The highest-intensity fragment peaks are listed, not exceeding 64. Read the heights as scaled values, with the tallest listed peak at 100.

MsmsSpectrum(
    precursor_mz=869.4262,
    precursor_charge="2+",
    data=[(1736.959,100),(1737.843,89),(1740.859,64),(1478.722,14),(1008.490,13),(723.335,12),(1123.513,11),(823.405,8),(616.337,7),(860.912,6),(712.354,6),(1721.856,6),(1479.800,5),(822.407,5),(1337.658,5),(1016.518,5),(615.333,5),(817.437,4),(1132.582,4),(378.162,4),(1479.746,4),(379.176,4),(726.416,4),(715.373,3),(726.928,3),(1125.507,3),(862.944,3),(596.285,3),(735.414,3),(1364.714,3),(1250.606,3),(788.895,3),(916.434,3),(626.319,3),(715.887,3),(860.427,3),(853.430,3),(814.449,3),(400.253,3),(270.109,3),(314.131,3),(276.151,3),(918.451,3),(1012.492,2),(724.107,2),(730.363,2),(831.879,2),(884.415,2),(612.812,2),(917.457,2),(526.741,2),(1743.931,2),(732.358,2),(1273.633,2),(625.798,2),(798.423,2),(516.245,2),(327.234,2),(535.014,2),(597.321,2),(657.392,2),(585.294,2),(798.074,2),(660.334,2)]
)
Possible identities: {"ATDLK[+86.0368]DWVQETM[+15.9949]AK": "40%", "something else": "60%"}
Measured neutral mass: 1736.838 Da
Peak annotations: precursor at 1737.84, y(8) at 1008.49, y(6) at 723.34, y(9) at 1123.51, precursor-NH3²⁺ at 860.91, b(6)-H2O at 712.35, y(7) at 822.41, y(10) at 1337.66, b(5) at 615.33, b(7) at 916.43, precursor-H2O²⁺ at 860.43, b(3)-H2O at 270.11, b(6) at 730.36, b(5)-H2O at 597.32

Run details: Organism: Mus musculus. Sample conditions: material: kidney. The proteins underwent trypsin digestion. Spectra were acquired on timsTOF Pro. Fragment m/z values are singly charged equivalents where a charge could be assigned, and as recorded otherwise.